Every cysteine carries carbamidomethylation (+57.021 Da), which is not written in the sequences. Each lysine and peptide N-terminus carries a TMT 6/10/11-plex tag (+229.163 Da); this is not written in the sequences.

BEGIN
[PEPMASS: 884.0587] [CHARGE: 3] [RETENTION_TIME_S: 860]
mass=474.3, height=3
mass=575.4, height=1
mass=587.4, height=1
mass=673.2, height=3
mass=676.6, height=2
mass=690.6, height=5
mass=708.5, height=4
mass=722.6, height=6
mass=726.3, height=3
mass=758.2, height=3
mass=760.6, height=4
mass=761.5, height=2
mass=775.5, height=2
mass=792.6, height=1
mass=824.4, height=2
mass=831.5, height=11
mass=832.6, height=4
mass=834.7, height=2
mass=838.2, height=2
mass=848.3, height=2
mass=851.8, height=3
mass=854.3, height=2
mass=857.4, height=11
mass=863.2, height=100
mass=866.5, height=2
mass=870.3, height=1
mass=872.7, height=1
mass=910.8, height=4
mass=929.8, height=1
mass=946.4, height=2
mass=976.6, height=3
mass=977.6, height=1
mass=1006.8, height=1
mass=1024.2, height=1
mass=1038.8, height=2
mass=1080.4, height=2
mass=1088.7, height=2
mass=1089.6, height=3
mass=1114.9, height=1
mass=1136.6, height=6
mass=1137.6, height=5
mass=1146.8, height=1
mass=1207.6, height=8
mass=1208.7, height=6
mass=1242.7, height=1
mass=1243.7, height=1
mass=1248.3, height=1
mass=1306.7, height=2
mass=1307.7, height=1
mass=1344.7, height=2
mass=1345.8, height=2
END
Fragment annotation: 474.3 [y5] | 976.6 [y10] | 1136.6 [y11 +C] | 1207.6 [y12 +A] | 1344.7 [y13 +H] | 708.5 [y14(2+) +A] | 760.6 [b5] | 831.5 [b6 +A] | 722.6 [b11(2+)] | 838.2 [b13(2+) +AC] | 761.5 [b5 isotope] | 832.6 [b6 isotope] | 977.6 [y10 isotope] | 1137.6 [y11 isotope] | 1208.7 [y12 isotope]
Top hit: ESEGQAPCM[Oxidation]AHACNSSTLGGQGR (very strong)
Modified residues: oxidation on M9
Molecular formula: C100[13C]4H169N34[15N]O40S3
Monoisotopic mass: 2649.1533 Da
Error: +0.4 ppm

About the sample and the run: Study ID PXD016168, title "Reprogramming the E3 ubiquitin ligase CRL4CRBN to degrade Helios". Derived from Homo sapiens. Recorded for this sample: run type: fraction series; strain: Jurkat; material: cells; health: T-cell acute lymphoblastic leukemia cell line; time: 4 hours; tmt channels: vehicle (DMSO) x3, ALV1 1 µM, ALV2 1 µM; fraction: 18. The digesting enzyme was trypsin. The instrument was Orbitrap Fusion Lumos, and the fragmentation method was CID. Low-resolution MS/MS; allow 0.5 m/z on fragment masses.